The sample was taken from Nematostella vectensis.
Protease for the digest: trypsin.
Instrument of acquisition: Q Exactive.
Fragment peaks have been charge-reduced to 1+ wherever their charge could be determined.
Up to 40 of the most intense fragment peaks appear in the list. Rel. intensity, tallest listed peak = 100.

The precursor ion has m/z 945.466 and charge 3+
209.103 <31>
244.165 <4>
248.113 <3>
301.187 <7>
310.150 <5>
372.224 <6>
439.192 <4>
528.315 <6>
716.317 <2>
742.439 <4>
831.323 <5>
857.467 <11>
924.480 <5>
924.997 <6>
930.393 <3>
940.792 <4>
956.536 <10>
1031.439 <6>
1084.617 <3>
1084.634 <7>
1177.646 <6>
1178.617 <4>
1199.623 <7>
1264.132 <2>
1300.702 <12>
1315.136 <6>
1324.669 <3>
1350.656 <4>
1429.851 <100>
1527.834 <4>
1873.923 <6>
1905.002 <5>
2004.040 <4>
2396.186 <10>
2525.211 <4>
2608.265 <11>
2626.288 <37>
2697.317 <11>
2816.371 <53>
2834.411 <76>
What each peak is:
- 2626.288: y25
- 209.103: b2
- 1300.702: y13
- 2697.317: y26
- 2608.265: y25-H2O
- 857.467: y9
- 2396.186: y23
- 956.536: y10
- 301.187: y3
- 1084.634: y11
- 1031.439: b10
- 372.224: y4
- 528.315: y6
- 1905.002: y18
- 831.323: b8
- 310.150: b3
- 742.439: y8
- 2004.040: y19
- 439.192: b4
- 2525.211: y24
- 1527.834: y15
- 244.165: y2
- 930.393: b9
Shortlist:
  HATEGGYDVTFENLTDKVDTLGVAGPK - 0.99
Modified residues: none; Elemental formula: C124H192N32O44; Explained intensity: 42%; Cleavages seen: 17 of 26; Protein: Dimethylglycine dehydrogenase, mitochondrial (NEMVEDRAFT_v1g243380, A7S7H8); Observed mass: 2833.376 Da; Order not shown by the fragments: G5-D8, F11-E12, N13-L14, T15-D16, T20-L21, G22-V23, P26-K27